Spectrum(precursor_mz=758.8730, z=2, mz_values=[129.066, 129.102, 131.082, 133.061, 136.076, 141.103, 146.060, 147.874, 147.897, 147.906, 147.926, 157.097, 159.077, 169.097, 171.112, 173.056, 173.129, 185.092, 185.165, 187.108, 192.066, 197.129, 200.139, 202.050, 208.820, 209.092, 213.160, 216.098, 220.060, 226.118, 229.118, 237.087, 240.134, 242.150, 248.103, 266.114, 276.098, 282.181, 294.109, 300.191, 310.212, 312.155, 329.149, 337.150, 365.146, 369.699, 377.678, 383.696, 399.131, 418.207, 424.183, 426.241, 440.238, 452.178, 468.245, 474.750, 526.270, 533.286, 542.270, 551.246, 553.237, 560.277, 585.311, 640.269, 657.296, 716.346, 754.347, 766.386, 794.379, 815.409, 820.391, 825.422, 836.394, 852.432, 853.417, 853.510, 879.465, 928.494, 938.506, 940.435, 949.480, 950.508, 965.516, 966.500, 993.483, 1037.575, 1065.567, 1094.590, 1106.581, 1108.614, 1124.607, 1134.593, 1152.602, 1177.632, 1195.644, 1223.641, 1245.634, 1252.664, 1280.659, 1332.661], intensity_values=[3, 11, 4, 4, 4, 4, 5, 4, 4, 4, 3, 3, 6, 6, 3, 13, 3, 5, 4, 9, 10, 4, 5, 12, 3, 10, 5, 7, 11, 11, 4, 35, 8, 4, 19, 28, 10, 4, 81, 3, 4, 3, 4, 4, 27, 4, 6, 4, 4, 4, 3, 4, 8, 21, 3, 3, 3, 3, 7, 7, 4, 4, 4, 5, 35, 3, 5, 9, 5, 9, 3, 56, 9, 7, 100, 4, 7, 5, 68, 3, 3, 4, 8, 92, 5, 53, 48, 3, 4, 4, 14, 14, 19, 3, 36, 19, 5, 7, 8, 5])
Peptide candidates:
#1 SPSNRDPVIVSAGW[+31.9898] (confidence 0.90)
Chemical formula: C65H101N19O23
Calculated monoisotopic mass: 1515.7318 Da
Precursor error: -0.2 ppm
Cleavages seen: 11 of 13
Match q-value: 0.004
Source protein: Small ribosomal subunit protein RACK1 (rack-1, Q21215)
Protein's organism: Caenorhabditis elegans
Observed mass: 1515.731 Da
Residues whose order the peaks leave open: S1-P2, N4-R5
Marked peaks: 129.066 int. AG, 131.082 int. SA-CO, 157.097 a2, 159.077 int. SA, 169.097 int. VS-H2O, 185.092 b2, 185.165 int. VI-CO, 187.108 int. VS, 197.129 int. PV, 213.160 int. VI, 216.098 int. SAG, 237.087 y1, 276.098 y2-H2O, 282.181 int. IVS-H2O, 294.109 y2, 300.191 int. IVS, 310.212 int. PVI, 312.155 int. DPV, 365.146 y3, 377.678 b7++, 418.207 b8-H2O++, 452.178 y4, 474.750 b9-H2O++, 533.286 b10++, 542.270 b5, 551.246 y5, 640.269 b6-NH3, 657.296 b6, 754.347 b7, 825.422 a8, 836.394 b8-NH3, 853.417 b8, 938.506 a9, 949.480 b9-NH3, 966.500 b9, 1037.575 a10, 1065.567 b10, 1124.607 a11, 1134.593 b11-H2O, 1152.602 b11, 1195.644 a12, 1223.641 b12, 1245.634 y11, 1252.664 a13, 1280.659 b13, 1332.661 y12

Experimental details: The sample was obtained from Caenorhabditis elegans. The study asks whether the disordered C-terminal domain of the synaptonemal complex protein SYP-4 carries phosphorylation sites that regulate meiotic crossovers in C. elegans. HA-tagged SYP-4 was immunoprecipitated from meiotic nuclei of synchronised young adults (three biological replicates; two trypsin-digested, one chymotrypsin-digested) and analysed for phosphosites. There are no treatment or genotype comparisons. Experimental condition: strain: syp-4::ha(ie29); gfp::cosa-1(meIs8); genotype: HA-tagged SYP-4, GFP-tagged COSA-1; material: meiotic nuclei from germline; time: young adult (48 hours after L1); medium: peptone-enriched nematode growth medium with E. coli OP50; treatment: bait: anti-HA antibody (SYP-4::HA); extract: anti-HA immunoprecipitation, in-gel digestion. Enzyme used for proteolysis: chymotrypsin.